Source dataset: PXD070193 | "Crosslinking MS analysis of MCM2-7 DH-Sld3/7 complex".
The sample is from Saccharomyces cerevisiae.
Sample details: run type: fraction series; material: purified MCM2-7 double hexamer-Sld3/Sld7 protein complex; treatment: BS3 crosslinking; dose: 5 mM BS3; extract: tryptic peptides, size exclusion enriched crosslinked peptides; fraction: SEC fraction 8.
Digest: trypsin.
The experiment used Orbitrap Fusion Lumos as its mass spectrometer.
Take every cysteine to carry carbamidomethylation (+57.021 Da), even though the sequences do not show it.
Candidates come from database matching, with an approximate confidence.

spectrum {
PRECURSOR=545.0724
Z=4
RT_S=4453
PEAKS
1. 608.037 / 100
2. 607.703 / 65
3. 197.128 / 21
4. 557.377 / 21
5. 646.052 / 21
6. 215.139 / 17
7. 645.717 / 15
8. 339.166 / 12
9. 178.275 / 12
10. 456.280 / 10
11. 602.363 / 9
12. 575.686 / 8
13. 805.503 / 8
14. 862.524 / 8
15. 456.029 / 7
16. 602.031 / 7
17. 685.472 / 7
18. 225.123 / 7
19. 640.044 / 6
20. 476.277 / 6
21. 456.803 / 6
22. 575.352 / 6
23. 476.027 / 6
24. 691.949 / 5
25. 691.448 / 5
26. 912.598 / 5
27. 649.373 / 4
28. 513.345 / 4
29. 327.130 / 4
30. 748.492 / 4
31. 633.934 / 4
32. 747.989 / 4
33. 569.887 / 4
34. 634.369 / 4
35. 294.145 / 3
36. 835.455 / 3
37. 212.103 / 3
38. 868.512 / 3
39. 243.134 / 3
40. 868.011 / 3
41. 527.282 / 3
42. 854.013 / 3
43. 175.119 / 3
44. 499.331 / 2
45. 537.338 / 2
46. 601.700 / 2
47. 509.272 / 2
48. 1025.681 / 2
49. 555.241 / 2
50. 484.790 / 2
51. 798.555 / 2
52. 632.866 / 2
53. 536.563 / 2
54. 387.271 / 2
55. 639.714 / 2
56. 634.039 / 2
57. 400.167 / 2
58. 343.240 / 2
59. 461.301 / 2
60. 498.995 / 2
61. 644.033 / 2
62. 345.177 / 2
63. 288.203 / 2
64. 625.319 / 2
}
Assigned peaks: 175.119 [y1 +R], 288.203 [y2 +L], 387.271 [y3 +V], 557.377 [y5 +GL], 685.472 [y6 +K], 343.240 [y6 2+], 798.555 [y7 +L], 912.598 [y8 +N], 456.803 [y8 2+], 1025.681 [y9 +I], 513.345 [y9 2+], 569.887 [y10 2+ +L], 633.934 [y11 2+ +K], 691.448 [y12 2+ +D], 461.301 [y12 3+], 747.989 [y13 2+ +I], 498.995 [y13 3+], 805.503 [y14 2+ +D], 537.338 [y14 3+], 862.524 [y15 2+ +N], 575.352 [y15 3+], 607.703 [y16 3+ +P], 456.029 [y16 4+], 645.717 [y17 3+ +N], 243.134 [b2 +EL], 854.013 [y15-NH3 2+], 225.123 [b2-H2O], 339.166 [b3-H2O], 215.139 [a2], 212.103 [int. NP], 327.130 [int. PND], 555.241 [int. PNDID], 456.280 [y16 4+ M+1], 499.331 [y13 3+ M+1], 575.686 [y15 3+ M+1], 608.037 [y16 3+ M+1], 646.052 [y17 3+ M+1], 691.949 [y12 2+ M+1], 748.492 [y13 2+ M+1]
Hits:
1. ELNPNDIDKLINLKGLVLR (confident)
Modifications: none
Calculated mass: 2176.2580 Da
Precursor error: +1.2 ppm
Intensity explained: 77%
From protein: DNA replication licensing factor MCM4 (MCM4, P30665)
Measured neutral mass: 2176.260 Da
Stretches of unproven order: E1-L2, G15-L16